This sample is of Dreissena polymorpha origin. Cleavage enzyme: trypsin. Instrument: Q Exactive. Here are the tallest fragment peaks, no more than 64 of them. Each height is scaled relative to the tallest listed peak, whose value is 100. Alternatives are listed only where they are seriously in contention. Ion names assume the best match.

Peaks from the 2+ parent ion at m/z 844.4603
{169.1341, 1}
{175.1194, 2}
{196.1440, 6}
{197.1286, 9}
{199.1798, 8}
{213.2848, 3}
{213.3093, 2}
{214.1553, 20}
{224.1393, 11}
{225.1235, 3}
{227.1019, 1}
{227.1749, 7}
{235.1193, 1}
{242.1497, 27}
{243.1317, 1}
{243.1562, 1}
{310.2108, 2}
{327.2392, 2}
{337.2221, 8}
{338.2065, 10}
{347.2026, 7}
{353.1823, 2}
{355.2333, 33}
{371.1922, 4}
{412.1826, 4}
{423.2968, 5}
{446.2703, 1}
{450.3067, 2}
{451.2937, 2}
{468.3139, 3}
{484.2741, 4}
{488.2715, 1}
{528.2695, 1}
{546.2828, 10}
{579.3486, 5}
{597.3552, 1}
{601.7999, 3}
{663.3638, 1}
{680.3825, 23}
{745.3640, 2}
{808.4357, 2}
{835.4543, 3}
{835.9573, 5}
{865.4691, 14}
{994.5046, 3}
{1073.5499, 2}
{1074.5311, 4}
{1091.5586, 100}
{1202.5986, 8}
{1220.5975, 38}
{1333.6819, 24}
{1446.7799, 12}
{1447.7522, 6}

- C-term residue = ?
  Arginine, written R.

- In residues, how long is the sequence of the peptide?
  Residues: 15.

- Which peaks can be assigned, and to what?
  175.12 [y1], 199.18 [int. LL-CO], 214.16 [a2], 224.14 [b2-H2O], 225.12 [b2-NH3], 227.10 [int. EP], 227.17 [int. LL], 235.12 [int. PH], 242.15 [b2], 243.13 [int. IE], 327.24 [a3], 337.22 [b3-H2O], 338.21 [b3-NH3], 347.20 [y3], 355.23 [b3], 412.18 [int. PEGQ], 446.27 [y4], 450.31 [b4-H2O], 451.29 [b4-NH3], 468.31 [b4], 546.28 [y10^2], 579.35 [b5-H2O], 597.36 [b5], 601.80 [y11-H2O^2], 680.38 [y6], 808.44 [y7], 835.45 [parent-H2O^2], 835.96 [parent-H2O^2 13C], 865.47 [y8], 994.50 [y9], 1073.55 [y10-H2O], 1074.53 [y10-NH3], 1091.56 [y10], 1202.60 [y11-H2O], 1220.60 [y11], 1333.68 [y12], 1446.78 [y13]

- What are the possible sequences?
  1. QLLIEPEGQPHVATR - secure, 99%

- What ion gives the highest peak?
  That peak, m/z 1091.5586, is y10: the last 10 residues (PEGQPHVATR), charge 1+.